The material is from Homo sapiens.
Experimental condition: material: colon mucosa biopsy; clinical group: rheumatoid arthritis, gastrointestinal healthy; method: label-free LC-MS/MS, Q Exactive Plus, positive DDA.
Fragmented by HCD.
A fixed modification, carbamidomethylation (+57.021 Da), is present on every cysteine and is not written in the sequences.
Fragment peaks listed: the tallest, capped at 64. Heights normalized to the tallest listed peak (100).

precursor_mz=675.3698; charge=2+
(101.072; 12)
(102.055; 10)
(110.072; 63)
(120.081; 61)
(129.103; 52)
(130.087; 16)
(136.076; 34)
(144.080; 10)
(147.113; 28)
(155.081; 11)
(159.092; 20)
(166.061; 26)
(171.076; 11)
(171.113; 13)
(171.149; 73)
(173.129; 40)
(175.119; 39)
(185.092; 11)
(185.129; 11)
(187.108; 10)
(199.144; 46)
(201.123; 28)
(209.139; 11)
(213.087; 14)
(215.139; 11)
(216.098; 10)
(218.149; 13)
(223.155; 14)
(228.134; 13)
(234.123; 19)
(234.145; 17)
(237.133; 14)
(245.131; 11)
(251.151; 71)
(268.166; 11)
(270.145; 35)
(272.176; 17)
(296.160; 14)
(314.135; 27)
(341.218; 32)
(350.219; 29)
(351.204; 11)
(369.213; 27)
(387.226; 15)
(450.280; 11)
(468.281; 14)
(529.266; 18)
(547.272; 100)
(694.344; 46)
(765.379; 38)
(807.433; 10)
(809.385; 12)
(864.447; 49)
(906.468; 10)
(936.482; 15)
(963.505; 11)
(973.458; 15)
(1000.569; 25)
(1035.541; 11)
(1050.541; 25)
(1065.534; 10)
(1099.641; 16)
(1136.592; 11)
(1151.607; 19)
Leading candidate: VVTSVVAFPTDSK, probability 0.99
Mods: none
Calculated mass: 1348.7238 Da
Bonds covered: 9 of 12
Source protein: Suppressor of tumorigenicity 14 protein (ST14, Q9Y5Y6)
Taxon: Homo sapiens
Measured neutral mass: 1348.725 Da
Assigned peaks: 547.272 y5, 171.149 a2, 120.081 F immonium, 129.103 y1-18, 864.447 y8, 199.144 b2, 694.344 y6, 765.379 y7, 147.113 y1, 314.135 int(PTD), 369.213 b4-18, 1050.541 y10, 1151.607 y11, 529.266 y5-18, 234.145 y2, 130.087 y1-17, 387.226 b4, 468.281 b5-18